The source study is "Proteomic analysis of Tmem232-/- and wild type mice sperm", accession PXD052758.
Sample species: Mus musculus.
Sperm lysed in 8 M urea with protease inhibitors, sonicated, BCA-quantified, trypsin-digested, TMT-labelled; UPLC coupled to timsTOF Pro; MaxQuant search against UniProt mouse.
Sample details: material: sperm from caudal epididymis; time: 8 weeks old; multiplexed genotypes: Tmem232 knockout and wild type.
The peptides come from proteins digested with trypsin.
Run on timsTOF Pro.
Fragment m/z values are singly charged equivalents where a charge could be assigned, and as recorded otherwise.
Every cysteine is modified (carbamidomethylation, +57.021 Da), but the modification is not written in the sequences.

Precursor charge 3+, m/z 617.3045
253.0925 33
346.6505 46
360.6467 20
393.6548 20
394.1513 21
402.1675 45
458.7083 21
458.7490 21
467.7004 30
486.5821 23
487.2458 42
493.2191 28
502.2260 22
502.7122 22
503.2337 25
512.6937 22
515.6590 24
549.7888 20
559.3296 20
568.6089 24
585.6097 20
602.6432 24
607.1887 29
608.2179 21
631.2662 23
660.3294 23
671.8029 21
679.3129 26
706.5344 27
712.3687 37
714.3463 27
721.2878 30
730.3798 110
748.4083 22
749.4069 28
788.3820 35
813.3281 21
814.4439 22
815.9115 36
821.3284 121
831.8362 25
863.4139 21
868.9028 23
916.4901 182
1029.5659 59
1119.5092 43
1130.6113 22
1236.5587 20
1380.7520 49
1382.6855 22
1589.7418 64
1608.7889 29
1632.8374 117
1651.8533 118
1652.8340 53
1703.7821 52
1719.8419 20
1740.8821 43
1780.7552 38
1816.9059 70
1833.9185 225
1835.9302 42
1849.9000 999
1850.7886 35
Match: GCHDHLTLSVSRPENK - confident, 99%
Mods: only the fixed ones
Chemical formula: C76H124N26O26S
Mass error: +0.9 ppm
Share of listed intensity explained: 56%
Bond coverage: 9 of 15
Species: Mus musculus
Fragment annotation:
* 487.25 = y4
* 730.38 = y6
* 916.49 = y8
* 458.75 = y8(2+)
* 1029.57 = y9
* 1130.61 = y10
* 1380.75 = y12
* 1632.84 = y14
* 360.65 = b6(2+)
* 821.33 = b7
* 1589.74 = b14
* 1703.78 = b15
* 712.37 = y6-H2O
* 402.17 = b7-H2O(2+)
* 458.71 = b8-H2O(2+)
* 502.23 = b9-H2O(2+)
* 1849.90 = parent
* 503.23 = internal HDHL